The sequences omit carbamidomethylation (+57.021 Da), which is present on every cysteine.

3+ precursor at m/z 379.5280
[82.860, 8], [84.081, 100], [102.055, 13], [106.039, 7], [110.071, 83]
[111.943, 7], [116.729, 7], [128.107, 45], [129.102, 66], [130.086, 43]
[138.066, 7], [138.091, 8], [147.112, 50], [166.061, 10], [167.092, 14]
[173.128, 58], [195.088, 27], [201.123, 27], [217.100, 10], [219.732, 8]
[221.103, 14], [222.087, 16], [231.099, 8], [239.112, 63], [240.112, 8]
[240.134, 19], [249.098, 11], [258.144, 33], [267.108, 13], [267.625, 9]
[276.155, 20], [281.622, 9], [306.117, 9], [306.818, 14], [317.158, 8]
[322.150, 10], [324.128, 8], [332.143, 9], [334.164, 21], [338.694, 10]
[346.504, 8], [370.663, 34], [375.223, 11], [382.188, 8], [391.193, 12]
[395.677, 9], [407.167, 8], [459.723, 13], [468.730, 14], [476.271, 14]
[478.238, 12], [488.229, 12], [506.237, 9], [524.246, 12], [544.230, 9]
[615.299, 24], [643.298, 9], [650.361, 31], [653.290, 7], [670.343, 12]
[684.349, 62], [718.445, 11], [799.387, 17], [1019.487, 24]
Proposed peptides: {"VTHEGHTVEK": "99%"}
PTMs: none
Elemental formula: C48H77N15O17
Error: -0.0 ppm
Explained intensity: 51%
Backbone bonds with an ion: 8 of 9
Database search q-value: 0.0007
Neutral mass: 1135.562 Da
Specificity: one end was not made by the enzyme
Peaks accounted for: y1 (147.112), y2 (276.155), y3 (375.223), y4 (476.271), y7 (799.387), y8^2 (468.730), y9^3 (346.504), b2 (201.123), b5 (524.246), y1-18 (129.102), y1-17 (130.086), y2-18 (258.144), y7-18^2 (391.193), y8-18^2 (459.723), y9-18 (1019.487), b5-18 (506.237), b6-18 (643.298), b6-18^2 (322.150), a2 (173.128), int(HEG-18) (306.117), int(HEG) (324.128), immonium K-17 (84.081), immonium E (102.055), immonium H (110.071)

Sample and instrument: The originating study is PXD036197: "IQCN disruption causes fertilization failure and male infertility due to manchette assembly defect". The analysed material came from Mus musculus. The study examines how loss of the IQ-motif protein IQCN causes sperm head defects and fertilization failure. Calmodulin was immunoprecipitated from testes of wild-type and Iqcn knockout mice (two per group) and co-precipitated proteins were quantified label-free by LC-MS to find calmodulin-binding proteins altered by IQCN loss. The sample: strain: C57BL/6J; material: testis; time: 8 weeks of age; extract: calmodulin immunoprecipitation eluate. The proteins underwent trypsin digestion. Data acquired on Q Exactive HF. Multiply charged fragments may be listed at their singly charged m/z, since the data were charge-deconvoluted.